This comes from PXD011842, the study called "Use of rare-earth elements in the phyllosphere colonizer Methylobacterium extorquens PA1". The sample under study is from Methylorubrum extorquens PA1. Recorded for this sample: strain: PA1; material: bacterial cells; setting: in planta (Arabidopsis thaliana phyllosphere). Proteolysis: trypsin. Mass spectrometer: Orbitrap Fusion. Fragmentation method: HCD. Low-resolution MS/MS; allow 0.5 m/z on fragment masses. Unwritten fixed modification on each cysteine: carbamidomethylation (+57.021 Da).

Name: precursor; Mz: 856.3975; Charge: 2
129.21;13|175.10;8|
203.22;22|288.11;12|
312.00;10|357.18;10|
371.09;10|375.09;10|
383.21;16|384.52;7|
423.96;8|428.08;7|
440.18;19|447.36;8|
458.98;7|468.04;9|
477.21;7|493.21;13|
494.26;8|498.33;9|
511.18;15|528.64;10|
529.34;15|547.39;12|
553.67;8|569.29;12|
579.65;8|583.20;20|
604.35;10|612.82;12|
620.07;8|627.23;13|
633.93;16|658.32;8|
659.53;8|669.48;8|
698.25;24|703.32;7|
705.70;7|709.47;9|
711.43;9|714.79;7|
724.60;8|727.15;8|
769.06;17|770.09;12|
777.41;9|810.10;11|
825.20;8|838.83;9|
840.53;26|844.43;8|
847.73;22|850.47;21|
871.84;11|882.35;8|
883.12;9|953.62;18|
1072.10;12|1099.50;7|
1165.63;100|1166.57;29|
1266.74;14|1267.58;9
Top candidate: ASSEATPDLAAAEDHAR
Assignment confidence: 99%
PTMs: none
Calculated monoisotopic mass: 1710.7809 Da
Mass error: -0.3 ppm
Cleavages seen: 11 of 16
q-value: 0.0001
Measured neutral mass: 1710.780 Da
Interpreted peaks:
y1 +R	175.10
y3 +HA	383.21
y4 +D	498.33
y5 +E	627.23
y6 +A	698.25
y8 +AA	840.53
y9 +L	953.62
y9++	477.21
y11 +PD	1165.63
y12 +T	1266.74
y12++	633.93
y13++ +A	669.48
y15++ +SE	777.41
b4	375.09
b6 +AT	547.39
b4-H2O	357.18
b5-H2O	428.08
b6-H2O	529.34
a9	844.43
p-H2O++	847.73
y11 13C	1166.57
y12 13C	1267.58